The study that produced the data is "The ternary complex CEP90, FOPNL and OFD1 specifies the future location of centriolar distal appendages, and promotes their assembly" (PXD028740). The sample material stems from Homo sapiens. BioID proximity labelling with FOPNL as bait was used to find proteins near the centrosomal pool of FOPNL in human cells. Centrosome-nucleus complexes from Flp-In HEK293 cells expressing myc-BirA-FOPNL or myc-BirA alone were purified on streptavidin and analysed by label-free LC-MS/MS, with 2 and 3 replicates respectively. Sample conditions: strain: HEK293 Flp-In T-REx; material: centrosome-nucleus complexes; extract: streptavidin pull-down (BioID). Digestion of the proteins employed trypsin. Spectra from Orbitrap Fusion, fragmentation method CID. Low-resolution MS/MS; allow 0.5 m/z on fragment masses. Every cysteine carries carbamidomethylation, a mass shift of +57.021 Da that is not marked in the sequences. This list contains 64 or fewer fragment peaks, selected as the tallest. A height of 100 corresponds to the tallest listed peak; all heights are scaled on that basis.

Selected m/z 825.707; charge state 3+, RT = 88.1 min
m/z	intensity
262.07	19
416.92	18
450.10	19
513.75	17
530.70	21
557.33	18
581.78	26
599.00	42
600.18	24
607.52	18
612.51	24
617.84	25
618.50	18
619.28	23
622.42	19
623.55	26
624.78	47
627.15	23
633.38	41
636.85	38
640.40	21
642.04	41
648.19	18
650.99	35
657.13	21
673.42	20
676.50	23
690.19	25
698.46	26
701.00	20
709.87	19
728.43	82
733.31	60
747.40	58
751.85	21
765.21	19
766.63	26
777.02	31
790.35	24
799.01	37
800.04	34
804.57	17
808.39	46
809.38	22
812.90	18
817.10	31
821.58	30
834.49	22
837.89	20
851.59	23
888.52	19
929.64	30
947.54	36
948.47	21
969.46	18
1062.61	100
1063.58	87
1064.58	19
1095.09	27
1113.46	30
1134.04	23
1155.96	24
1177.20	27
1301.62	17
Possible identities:
  CLSEKDTYDTSIDSLEENLDK	0.99
Elemental formula: C102H163N25O44S | Monoisotopic mass: 2474.1006 Da | Matched intensity: 32% | Bond coverage: 9 of 20 | From protein: Isoform 3 of Ligand-dependent corepressor (LCOR, Q96JN0-3) | Residues: 782-802 | Protein's organism: Homo sapiens | Precursor neutral mass: 2474.099 Da | Order taken from the database: C1-D6, Y8-T10, E16-L19, D20-K21
Matched peaks:
y2 +DK: 262.07
y6: 747.40
y8 +SL: 947.54
y9 +D: 1062.61
y14^2: 821.58
b6: 733.31
b7 +T: 834.49
b10^2 +YDT: 607.52
b11^2 +S: 650.99
b13^2 +ID: 765.21
b14^2 +S: 808.39
b11-H2O^2: 642.04
b12-H2O^2: 698.46
a8: 969.46
y5 or b5: 618.50
y16^2 or b16^2: 929.64
y8 isotope: 948.47